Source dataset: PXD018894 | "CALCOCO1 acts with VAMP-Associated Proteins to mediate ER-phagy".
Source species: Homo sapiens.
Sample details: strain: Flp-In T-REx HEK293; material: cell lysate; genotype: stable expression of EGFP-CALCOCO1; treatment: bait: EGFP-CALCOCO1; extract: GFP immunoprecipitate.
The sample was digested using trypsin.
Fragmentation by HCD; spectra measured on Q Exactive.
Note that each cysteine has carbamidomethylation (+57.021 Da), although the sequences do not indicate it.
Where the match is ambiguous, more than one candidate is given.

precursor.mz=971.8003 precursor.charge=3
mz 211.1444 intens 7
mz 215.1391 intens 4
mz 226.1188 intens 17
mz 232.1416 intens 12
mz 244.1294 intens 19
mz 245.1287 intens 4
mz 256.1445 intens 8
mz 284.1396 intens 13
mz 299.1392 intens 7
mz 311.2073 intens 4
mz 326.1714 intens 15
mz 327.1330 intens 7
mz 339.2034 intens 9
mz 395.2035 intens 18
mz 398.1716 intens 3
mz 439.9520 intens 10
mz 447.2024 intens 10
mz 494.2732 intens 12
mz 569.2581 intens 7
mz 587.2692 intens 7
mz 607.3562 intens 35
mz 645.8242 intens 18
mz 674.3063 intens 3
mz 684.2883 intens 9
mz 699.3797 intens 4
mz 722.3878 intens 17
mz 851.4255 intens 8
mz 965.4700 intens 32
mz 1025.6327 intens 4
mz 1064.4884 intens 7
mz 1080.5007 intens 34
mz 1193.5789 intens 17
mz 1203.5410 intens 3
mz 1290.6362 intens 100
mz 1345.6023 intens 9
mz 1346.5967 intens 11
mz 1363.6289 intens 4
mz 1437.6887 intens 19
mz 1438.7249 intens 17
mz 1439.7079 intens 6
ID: AATLDDDKPWYSIFPIDNEDLVYGR
Probability correct: 0.99
PTMs: none
Formula: C133H193N31O43
Monoisotopic mass: 2912.3869 Da
Matched intensity: 86%
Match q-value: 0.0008
Species: Homo sapiens
Measured neutral mass: 2912.379 Da
Peptide ends: one end was not made by the enzyme
Residues whose order the peaks leave open: A1-T3, L4-D6, D7-S12, G24-R25
Matched peaks: internal PI (211.1444), internal TL (215.1391), b3-H2O (226.1188), y2 (232.1416), b3 (244.1294), internal FP (245.1287), internal PW-CO (256.1445), internal PW (284.1396), internal PID (326.1714), b4-H2O (339.2034), y3 (395.2035), internal PWY (447.2024), y4 (494.2732), b6-H2O (569.2581), b6 (587.2692), y5 (607.3562), y11++ (645.8242), b7-H2O (684.2883), y6 (722.3878), y7 (851.4255), y8 (965.4700), y9 (1080.5007), y10 (1193.5789), y11 (1290.6362), b12-H2O (1345.6023), b12-NH3 (1346.5967), b12 (1363.6289), y12 (1437.6887)